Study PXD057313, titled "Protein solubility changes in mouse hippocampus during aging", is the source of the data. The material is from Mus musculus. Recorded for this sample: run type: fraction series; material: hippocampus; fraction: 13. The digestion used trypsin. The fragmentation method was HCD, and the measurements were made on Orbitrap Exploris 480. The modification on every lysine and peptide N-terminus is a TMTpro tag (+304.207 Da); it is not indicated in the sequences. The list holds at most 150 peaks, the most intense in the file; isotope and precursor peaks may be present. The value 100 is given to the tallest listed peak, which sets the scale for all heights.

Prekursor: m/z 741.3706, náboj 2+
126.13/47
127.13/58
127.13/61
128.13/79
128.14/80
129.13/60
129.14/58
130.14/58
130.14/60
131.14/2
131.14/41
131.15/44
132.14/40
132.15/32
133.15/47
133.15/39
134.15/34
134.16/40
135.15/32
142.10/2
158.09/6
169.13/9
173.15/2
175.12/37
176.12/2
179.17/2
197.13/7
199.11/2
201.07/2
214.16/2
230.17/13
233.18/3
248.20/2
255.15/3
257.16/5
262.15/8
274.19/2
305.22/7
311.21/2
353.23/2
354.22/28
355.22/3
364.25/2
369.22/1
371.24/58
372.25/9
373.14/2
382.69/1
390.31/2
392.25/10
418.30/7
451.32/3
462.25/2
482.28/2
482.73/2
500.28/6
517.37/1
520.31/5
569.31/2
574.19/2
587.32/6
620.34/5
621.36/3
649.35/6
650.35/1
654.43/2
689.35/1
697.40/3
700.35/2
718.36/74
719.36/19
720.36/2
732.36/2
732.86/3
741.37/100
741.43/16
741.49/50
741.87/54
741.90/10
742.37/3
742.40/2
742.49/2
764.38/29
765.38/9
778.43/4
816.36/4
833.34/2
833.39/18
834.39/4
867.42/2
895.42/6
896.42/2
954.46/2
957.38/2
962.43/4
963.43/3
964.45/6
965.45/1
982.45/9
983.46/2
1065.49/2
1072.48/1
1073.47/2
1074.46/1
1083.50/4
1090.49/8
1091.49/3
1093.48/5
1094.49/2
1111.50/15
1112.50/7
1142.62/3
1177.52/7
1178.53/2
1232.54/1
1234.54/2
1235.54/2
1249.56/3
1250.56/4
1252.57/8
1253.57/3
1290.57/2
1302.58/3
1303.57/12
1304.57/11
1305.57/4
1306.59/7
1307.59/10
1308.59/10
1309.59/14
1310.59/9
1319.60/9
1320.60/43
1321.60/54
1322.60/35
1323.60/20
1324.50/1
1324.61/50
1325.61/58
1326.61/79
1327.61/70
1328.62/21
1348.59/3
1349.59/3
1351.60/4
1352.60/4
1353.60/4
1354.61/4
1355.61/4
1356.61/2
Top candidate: SQEDMSEPVR, 99%
Elemental formula: C54[13C]7H101N15[15N]2O23S
Theoretical neutral mass: 1480.7152 Da
Bond coverage: 9 of 9
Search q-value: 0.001
Protein match: CLIP-associating protein 2 (Clasp2, Q8BRT1)
Ion assignments:
175.12: y1
274.19: y2
371.24: y3
500.28: y4
587.32: y5
718.36: y6
833.39: y7
962.43: y8
1090.49: y9
392.25: b1
520.31: b2
649.35: b3
764.38: b4
895.42: b5
982.45: b6
1111.50: b7
158.09: y1-NH3
257.16: y2-NH3
353.23: y3-H2O
354.22: y3-NH3
482.28: y4-H2O
569.31: y5-H2O
700.35: y6-H2O
816.36: y7-NH3
1072.48: y9-H2O
1073.47: y9-NH3
964.45: b6-H2O
1093.48: b7-H2O
364.25: a1
621.36: a3
867.42: a5
954.46: a6
1083.50: a7
732.36: p-H2O²⁺
732.86: p-NH3²⁺
741.37: p²⁺
169.13: int PV-CO
197.13: int PV
373.14: int QED
305.22: tag ion
126.13: reporter
127.13: reporter
127.13: reporter
128.13: reporter
128.14: reporter
129.13: reporter
129.14: reporter
130.14: reporter
130.14: reporter
131.14: reporter
131.14: reporter
131.15: reporter
132.14: reporter
132.15: reporter
133.15: reporter
133.15: reporter
134.15: reporter
134.16: reporter
135.15: reporter
176.12: y1 13C
355.22: y3-NH3 13C
372.25: y3 13C
650.35: b3 13C
719.36: y6 13C
720.36: y6 13C2
741.87: p²⁺ 13C
742.37: p²⁺ 13C2
765.38: b4 13C
834.39: y7 13C
896.42: b5 13C
963.43: y8 13C
965.45: b6-H2O 13C
983.46: b6 13C
1074.46: y9-NH3 13C
1091.49: y9 13C
1094.49: b7-H2O 13C
1112.50: b7 13C